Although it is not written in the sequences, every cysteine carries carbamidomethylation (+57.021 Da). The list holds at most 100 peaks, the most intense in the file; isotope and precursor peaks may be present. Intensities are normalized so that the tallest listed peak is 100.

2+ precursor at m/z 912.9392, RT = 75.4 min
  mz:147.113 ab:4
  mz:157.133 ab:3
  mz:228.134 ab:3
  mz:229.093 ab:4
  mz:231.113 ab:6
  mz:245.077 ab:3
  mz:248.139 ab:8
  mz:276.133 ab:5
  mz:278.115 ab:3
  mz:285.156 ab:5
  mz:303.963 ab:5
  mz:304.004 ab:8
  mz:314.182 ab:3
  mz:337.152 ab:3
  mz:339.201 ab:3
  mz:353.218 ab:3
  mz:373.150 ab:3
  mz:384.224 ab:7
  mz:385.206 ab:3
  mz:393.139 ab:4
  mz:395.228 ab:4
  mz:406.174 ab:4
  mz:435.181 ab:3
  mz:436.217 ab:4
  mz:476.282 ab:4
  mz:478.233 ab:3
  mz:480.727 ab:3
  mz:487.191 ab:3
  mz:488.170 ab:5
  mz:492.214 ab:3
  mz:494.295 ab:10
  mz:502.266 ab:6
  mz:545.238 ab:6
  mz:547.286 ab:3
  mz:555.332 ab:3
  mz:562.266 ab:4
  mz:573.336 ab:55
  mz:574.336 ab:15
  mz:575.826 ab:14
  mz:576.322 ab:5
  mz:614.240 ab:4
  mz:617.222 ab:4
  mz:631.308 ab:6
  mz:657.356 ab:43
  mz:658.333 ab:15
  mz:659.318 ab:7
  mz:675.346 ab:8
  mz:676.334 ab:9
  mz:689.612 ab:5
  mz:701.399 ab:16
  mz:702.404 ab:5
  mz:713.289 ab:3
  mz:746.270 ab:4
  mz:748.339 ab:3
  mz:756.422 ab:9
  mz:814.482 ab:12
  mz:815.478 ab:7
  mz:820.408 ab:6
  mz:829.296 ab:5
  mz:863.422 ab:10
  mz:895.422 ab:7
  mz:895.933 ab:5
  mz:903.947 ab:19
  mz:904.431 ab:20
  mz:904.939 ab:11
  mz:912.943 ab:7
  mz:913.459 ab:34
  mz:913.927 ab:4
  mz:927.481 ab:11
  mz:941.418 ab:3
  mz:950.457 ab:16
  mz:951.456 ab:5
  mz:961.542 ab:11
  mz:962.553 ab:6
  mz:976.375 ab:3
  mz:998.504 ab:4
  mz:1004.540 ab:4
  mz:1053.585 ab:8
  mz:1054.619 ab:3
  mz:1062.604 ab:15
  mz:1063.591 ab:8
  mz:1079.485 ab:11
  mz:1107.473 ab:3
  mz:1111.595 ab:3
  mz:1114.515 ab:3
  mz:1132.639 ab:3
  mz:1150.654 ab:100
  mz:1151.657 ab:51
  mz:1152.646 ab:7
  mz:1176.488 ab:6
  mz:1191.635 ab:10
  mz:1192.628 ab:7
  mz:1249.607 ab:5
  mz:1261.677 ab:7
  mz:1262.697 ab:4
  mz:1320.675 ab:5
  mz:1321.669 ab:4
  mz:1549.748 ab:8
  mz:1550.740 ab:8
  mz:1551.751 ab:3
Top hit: QFNDEETFLQPSLTR - 0.99
PTMs: none
Chemical formula: C80H121N21O28
Precursor mass error: -2.8 ppm
Matched intensity: 32%
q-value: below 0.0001
Organism: Bos taurus
Precursor neutral mass: 1823.864 Da
Order taken from the database: Q1-F2, N3-D4, S12-L13, T14-R15
Annotation:
  248.139 a2+
  276.133 b2+
  339.201 int(LQP)
  373.150 b3-NH3+
  476.282 y4+
  487.191 b4-H2O+
  488.170 b4-NH3+
  555.332 y5-H2O+
  573.336 y5+
  574.336 y5+ isotope
  617.222 b5-NH3+
  701.399 y6+
  702.404 y6+ isotope
  746.270 b6-NH3+
  814.482 y7+
  903.947 p-H2O++
  904.431 p-NH3++
  904.939 p-NH3++ isotope
  912.943 p++
  961.542 y8+
  962.553 y8+ isotope
  1062.604 y9+
  1107.473 b9-NH3+
  1191.635 y10+
  1192.628 y10+ isotope
  1320.675 y11+
  1321.669 y11+ isotope
  1549.748 b13+
  1550.740 b13+ isotope
  1551.751 b13+ 2nd isotope

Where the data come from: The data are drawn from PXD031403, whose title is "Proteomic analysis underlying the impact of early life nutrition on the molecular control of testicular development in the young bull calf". In terms of species, the sample is from Bos taurus. Recorded for this sample: material: testes parenchyma. The proteins were cleaved with trypsin. Instrument: Q Exactive; fragmentation: HCD.